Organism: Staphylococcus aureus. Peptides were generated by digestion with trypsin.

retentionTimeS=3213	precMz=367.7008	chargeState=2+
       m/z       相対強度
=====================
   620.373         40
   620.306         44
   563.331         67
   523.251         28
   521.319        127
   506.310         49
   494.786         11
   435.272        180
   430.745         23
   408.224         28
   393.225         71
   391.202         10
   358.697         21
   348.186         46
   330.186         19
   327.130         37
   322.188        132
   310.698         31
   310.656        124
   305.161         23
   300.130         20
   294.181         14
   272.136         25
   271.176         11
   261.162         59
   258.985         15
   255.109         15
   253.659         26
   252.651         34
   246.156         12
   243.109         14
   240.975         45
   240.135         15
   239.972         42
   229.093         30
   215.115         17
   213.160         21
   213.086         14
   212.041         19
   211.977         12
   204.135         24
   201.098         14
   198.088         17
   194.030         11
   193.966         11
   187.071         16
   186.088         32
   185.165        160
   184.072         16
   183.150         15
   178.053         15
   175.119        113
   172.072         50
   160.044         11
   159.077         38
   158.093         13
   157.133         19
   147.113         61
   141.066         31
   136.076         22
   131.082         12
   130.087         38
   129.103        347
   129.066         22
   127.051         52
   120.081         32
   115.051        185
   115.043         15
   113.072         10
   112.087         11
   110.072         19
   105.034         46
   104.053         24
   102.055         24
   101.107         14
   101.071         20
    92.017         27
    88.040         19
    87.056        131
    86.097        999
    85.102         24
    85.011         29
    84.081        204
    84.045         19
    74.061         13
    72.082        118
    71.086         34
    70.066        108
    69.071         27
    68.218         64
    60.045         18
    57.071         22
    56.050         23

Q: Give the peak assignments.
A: 86.10: imm L/I, 115.05: b2, 435.27: y3, 322.19: y2, 87.06: a2, 175.12: y1, 563.33: y5, 261.16: internal-LF, 172.07: b3, 506.31: y4, 186.09: internal-GGA, 120.08: imm F, 229.09: b4, 253.66: y4^2, 272.14: a5, 305.16: y2-17, 129.07: internal-GA, 358.70: precursor-18^2, 101.07: internal-GA-28, 300.13: b5, 243.11: internal-GGGA, 201.10: a4, 158.09: y1-17, 112.09: imm R-17

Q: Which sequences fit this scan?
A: GGGGALFR
P(correct): 99%